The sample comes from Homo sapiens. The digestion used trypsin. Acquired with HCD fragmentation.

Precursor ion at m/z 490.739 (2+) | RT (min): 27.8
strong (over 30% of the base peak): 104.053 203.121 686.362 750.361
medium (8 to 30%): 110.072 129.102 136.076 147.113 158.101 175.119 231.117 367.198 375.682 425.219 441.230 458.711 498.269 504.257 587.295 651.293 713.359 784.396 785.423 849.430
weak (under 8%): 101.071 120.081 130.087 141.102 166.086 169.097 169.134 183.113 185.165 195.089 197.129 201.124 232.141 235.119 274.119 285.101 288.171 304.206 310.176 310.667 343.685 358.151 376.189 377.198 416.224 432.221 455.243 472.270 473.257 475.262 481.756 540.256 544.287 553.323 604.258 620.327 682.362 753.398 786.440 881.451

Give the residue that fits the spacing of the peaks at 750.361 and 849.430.
gap=99.069; residue=valine (V); residue mass=99.068

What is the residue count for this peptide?
It contains 8 residues.

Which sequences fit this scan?
MVVM[+15.9949]HGYK
Match confidence: 0.99

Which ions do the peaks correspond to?
imm M at 104.053 | imm H at 110.072 | y1-H2O at 129.102 | y1-NH3 at 130.087 | imm Y at 136.076 | y1 at 147.113 | int. HG at 195.089 | a2 at 203.121 | b2 at 231.117 | int. M[+15.9949]H at 285.101 | y2 at 310.176 | y6-CH4SO++ at 343.685 | int. HGY at 358.151 | y3 at 367.198 | y6++ at 375.682 | y7++ at 425.219 | y4 at 504.257 | y5-CH4SO at 587.295 | y5 at 651.293 | y6-CH4SO at 686.362 | y6 at 750.361 | y7 at 849.430

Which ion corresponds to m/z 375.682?
The ion y6++ gives the peak at m/z 375.682; it corresponds to the last 6 residues (VMHGYK), charge 2+.

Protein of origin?
Cytochrome P450 2E1 (CYP2E1, P05181), residues 77 to 84.